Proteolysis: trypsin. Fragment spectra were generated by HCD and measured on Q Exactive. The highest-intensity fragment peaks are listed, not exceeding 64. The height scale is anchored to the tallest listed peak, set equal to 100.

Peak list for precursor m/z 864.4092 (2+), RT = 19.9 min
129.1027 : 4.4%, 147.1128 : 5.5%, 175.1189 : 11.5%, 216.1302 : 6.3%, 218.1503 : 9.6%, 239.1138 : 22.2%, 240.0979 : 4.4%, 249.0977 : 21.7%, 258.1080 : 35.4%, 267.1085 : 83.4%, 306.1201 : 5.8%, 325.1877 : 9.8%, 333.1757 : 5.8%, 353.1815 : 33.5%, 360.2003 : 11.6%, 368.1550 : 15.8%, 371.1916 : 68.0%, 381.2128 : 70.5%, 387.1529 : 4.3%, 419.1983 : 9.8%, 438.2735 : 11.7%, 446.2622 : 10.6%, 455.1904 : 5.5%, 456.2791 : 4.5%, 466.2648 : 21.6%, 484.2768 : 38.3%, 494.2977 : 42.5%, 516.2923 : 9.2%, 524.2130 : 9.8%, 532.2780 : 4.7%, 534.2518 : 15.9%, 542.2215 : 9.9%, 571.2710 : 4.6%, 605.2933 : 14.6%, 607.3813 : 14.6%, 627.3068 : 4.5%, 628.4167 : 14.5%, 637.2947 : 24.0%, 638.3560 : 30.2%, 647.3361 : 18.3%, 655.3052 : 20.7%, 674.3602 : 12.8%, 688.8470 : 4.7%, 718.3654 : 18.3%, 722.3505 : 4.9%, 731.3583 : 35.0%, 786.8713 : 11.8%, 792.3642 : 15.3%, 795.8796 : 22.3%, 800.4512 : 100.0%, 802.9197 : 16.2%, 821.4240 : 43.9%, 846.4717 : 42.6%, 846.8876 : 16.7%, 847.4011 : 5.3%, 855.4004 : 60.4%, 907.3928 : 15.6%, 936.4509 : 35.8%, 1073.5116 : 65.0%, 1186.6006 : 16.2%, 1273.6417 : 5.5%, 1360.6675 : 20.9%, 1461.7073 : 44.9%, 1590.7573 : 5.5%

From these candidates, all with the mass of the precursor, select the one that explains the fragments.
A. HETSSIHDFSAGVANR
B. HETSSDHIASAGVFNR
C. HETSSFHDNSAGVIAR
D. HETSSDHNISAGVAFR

Option A: HETSSIHDFSAGVANR. The counts of b and y ions that match are 21 for A, 14 for B, 12 for C and 12 for D.

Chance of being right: 0.99
What each peak is:
175.1189	y1
360.2003	y3
516.2923	y5
674.3602	y7
821.4240	y8
936.4509	y9
1073.5116	y10
1186.6006	y11
1273.6417	y12
1360.6675	y13
1461.7073	y14
731.3583	y14^2+
1590.7573	y15
795.8796	y15^2+
267.1085	b2
368.1550	b3
455.1904	b4
542.2215	b5
655.3052	b6
792.3642	b7
907.3928	b8
722.3505	y14-18^2+
786.8713	y15-18^2+
249.0977	b2-18
524.2130	b5-18
637.2947	b6-18
239.1138	a2
627.3068	a6
855.4004	precursor-18^2+